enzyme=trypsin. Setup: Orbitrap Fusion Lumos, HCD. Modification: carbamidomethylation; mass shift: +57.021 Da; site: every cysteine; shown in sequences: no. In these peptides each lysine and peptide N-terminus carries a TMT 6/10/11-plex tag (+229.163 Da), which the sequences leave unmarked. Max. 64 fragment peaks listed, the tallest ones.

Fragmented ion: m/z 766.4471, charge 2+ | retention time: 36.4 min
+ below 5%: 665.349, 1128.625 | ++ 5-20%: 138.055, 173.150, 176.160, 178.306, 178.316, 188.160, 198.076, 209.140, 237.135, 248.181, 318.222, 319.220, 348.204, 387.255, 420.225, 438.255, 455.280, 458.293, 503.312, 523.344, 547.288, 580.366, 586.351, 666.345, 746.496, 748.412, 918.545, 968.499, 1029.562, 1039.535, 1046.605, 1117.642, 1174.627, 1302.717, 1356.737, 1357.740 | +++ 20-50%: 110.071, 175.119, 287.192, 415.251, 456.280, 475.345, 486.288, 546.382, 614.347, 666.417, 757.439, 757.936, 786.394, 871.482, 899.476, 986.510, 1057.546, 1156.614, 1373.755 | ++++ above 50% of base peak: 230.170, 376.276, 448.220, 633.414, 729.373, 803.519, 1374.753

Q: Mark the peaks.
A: 230.170 (cleaved tag) | 287.192 (b1) | 376.276 (y1) | 387.255 (a2) | 415.251 (b2) | 458.293 (a3) | 475.345 (y2) | 486.288 (b3) | 546.382 (y3) | 586.351 (a4) | 614.347 (b4) | 633.414 (y4) | 729.373 (b5) | 746.496 (y5) | 757.439 (precursor-H2O^2) | 757.936 (precursor-NH3^2) | 786.394 (b6) | 803.519 (y6) | 871.482 (a7) | 899.476 (b7) | 918.545 (y7) | 968.499 (b8-H2O) | 986.510 (b8) | 1039.535 (b9-H2O) | 1046.605 (y8) | 1057.546 (b9) | 1117.642 (y9) | 1128.625 (a10) | 1156.614 (b10)

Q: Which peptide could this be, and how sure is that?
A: GQAQDGISAVK - secure

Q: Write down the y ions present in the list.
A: y1, y2, y3, y4, y5, y6, y7, y8 and y9.

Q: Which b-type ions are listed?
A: b1, b2, b3, b4, b5, b6, b7, b8, b9 and b10.